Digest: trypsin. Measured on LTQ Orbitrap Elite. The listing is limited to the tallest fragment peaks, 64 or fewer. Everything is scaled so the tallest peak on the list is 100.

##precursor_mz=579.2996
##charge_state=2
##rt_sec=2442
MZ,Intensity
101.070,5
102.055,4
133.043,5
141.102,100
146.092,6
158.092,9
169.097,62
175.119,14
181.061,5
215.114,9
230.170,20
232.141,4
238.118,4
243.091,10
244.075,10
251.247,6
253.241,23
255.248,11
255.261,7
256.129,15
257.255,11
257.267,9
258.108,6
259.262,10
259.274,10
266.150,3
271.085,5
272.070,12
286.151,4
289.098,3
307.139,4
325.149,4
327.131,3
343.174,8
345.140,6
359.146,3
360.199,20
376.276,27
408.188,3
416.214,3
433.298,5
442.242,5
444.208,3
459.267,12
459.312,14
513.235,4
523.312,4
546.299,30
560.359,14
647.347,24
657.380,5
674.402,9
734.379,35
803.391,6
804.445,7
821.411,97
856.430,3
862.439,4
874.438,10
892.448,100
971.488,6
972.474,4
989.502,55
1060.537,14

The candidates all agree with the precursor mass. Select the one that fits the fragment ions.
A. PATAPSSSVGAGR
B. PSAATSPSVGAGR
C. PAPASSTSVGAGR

C, namely PAPASSTSVGAGR. Counting the matched b and y ions gives 8 for A, 8 for B and 13 for C.

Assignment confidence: 99%
Annotation: y1 (175.119) | y2 (232.141) | y4 (360.199) | y5 (459.267) | y6 (546.299) | y7 (647.347) | y8 (734.379) | y9 (821.411) | y10 (892.448) | y11 (989.502) | y12 (1060.537) | b2 (169.097) | b3 (266.150) | y1-NH3 (158.092) | y2-NH3 (215.114) | y3-NH3 (286.151) | y4-NH3 (343.174) | y5-NH3 (442.242) | y10-H2O (874.438) | y11-H2O (971.488) | y11-NH3 (972.474) | a2 (141.102) | int PAS-H2O (238.118) | int PAS (256.129) | int PASST (444.208)